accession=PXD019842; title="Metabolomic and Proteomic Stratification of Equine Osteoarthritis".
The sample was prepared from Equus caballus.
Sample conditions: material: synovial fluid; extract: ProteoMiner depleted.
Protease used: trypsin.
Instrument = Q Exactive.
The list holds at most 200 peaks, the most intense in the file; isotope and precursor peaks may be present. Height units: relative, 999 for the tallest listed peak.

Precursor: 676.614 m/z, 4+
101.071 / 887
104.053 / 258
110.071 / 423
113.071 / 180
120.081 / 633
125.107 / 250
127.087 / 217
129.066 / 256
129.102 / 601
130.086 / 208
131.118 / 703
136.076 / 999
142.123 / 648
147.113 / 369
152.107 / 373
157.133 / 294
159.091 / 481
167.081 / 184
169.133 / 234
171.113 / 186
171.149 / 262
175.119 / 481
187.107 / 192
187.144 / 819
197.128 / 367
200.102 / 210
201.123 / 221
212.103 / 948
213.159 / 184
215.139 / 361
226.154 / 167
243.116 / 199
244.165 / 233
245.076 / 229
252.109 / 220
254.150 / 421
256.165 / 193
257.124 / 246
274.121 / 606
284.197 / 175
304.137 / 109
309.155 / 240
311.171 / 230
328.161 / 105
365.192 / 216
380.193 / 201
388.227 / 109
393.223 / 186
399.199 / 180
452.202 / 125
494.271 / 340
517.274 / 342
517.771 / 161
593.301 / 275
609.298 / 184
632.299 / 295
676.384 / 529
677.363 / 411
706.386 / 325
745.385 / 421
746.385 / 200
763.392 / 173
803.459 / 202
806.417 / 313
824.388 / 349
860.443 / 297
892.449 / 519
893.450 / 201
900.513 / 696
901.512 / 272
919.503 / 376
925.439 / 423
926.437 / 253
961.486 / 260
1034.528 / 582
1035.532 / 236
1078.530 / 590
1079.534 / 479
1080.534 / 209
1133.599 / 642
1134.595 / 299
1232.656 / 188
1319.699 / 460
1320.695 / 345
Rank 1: LTGMAFRVPTPNVSVVDLTC(+57.02)RLEK [highly likely, 90%]
Formula: C118H199N33O35S2
Calculated mass: 2702.4248 Da
Matched intensity: 28%
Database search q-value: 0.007
Neutral mass: 2702.427 Da
Order not fixed by the main ion series: L1-T2, G3-V13, T19-E23
Fragment matches: 104.053 imm(M) | 120.081 imm(F) | 129.102 y1-18 | 130.086 y1-17 | 147.113 y1 | 187.144 a2 | 197.128 b2-18 | 215.139 b2 | 244.165 a3 | 254.150 b3-18 | 311.171 int. PNV | 806.417 y6 | 919.503 y7 | 1034.528 y8 | 1035.532 y8 isotope | 1133.599 y9 | 1134.595 y9 isotope | 1232.656 y10 | 1319.699 y11 | 1320.695 y11 isotope